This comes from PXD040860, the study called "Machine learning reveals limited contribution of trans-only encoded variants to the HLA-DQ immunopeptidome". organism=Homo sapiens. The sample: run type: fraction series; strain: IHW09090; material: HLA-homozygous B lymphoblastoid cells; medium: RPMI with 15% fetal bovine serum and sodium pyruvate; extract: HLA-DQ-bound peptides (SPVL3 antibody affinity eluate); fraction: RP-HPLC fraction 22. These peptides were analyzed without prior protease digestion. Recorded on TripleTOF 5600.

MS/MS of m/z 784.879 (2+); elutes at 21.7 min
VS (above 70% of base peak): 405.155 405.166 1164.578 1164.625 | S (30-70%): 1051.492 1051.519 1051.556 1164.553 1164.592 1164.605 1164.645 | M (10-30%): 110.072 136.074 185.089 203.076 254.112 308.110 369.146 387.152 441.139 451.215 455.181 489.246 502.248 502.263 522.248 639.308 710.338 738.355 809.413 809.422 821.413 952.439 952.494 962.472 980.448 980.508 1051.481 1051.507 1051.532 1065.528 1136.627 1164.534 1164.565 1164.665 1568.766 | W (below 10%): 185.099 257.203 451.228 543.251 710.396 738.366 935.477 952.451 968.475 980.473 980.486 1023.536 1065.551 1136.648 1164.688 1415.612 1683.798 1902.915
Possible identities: {"VPFWAHAGNAIPSSD": "probable, 90%"}
Molecular formula: C72H101N19O21; Intensity explained: 19%; Bond coverage: 6 of 14; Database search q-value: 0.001; Source protein: Protein ERGIC-53 (LMAN1, P49257); Position in protein: 64-78; Species: Homo sapiens; Order taken from the database: V1-H6, G8-N9, S13-D15
Peak assignments:
| m/z | ion |
|---|---|
| 110.072 | Imm-H |
| 308.110 | y3 |
| 387.152 | y4-18 |
| 405.166 | y4 |
| 738.366 | b6 |
| 809.413 | b7 |
| 962.472 | b9-18 |
| 980.473 | b9 |
| 1051.507 | b10 |
| 1164.592 | b11 |